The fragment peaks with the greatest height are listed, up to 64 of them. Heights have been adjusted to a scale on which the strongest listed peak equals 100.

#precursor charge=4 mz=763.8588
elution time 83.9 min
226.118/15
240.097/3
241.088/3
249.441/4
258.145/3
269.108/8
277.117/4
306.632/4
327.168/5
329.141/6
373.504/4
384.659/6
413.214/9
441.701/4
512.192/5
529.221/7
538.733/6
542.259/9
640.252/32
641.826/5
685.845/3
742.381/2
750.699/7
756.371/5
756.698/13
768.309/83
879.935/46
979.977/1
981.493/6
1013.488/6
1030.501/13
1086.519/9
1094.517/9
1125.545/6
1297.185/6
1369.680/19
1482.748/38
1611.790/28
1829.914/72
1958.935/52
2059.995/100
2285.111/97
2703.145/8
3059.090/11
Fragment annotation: int. QP = 226.118 | y2-H2O = 258.145 | b2 = 269.108 | int. FE = 277.117 | int. PQT = 327.168 | b6^2 = 384.659 | y3 = 413.214 | b4 = 512.192 | b9-H2O^2 = 538.733 | y4 = 542.259 | b5 = 640.252 | y11^2 = 641.826 | b6 = 768.309 | y15^2 = 879.935 | y17^2 = 979.977 | y18^2 = 1030.501 | y19^2 = 1094.517 | y12 = 1369.680 | y13 = 1482.748 | y14 = 1611.790 | y16 = 1829.914 | y17 = 1958.935 | y18 = 2059.995 | y20 = 2285.111
Leading candidate: MHENQQPQTEAFELSAAEREAIEHEK
Conf.: very high, 99%
Modifications: none | Molecular formula: C128H198N38O47S | Calculated mass: 3051.3992 Da | Share of listed intensity explained: 85% | Bonds covered: 15 of 25 | Precursor neutral mass: 3051.406 Da | Order taken from the database: M1-H2, E3-N4, A16-I22, H24-K26

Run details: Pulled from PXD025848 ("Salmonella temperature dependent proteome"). Derived from Salmonella enterica subsp. enterica serovar Typhimurium str. 14028S. Experimental condition: strain: 14028s (NCTC 12023); genotype: wild type; material: whole cell lysate; treatment: growth temperature 20 °C; medium: LB medium. Enzyme: trypsin. Acquired on Q Exactive.